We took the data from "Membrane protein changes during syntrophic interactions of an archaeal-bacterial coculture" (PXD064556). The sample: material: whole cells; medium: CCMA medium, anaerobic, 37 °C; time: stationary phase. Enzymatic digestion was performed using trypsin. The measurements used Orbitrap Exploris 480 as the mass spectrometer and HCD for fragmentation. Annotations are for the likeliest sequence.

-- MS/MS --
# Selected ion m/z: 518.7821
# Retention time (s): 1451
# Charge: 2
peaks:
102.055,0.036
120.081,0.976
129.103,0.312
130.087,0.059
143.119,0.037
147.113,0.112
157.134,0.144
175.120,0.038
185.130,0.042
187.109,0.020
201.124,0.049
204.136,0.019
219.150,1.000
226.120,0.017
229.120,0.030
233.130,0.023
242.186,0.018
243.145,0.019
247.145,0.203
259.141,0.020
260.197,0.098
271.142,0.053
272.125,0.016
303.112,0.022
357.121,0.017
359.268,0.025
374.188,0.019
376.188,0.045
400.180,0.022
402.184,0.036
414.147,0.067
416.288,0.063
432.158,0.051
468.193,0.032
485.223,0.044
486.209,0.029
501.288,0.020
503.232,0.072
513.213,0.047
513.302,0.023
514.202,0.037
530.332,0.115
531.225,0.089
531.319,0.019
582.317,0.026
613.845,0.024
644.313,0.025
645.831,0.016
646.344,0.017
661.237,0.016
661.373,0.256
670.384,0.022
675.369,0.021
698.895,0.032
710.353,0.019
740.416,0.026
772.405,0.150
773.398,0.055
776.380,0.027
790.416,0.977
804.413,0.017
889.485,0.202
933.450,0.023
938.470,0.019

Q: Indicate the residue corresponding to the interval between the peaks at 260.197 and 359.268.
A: The gap equals 99.071 and corresponds to valine (V), which has a residue mass of 99.068.

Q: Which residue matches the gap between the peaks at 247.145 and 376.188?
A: The match is glutamate (E): gap 129.043, residue mass 129.043.

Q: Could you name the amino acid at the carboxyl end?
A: Lysine [K].

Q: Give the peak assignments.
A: 147.113 = y1; 260.197 = y2; 359.268 = y3; 416.288 = y4; 530.332 = y5; 661.373 = y6; 790.416 = y7; 889.485 = y8; 247.145 = b2; 376.188 = b3; 129.103 = y1-H2O; 130.087 = y1-NH3; 242.186 = y2-H2O; 513.302 = y5-NH3; 772.405 = y7-H2O; 219.150 = a2; 201.124 = int. VE-CO; 229.120 = int. VE; 271.142 = int. NGV; 303.112 = int. MNG; 402.184 = int. MNGV; 432.158 = int. EMNG; 102.055 = E immonium; 120.081 = F immonium

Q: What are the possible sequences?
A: FVEMNGVIK
Assignment confidence: 99%

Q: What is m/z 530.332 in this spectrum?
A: The peak at m/z 530.332 is the ion y5, which here means the last 5 residues (NGVIK), charge 1+.

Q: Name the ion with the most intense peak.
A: That's a2 at m/z 219.150, in other words the first 2 residues (FV), charge 1+, minus CO.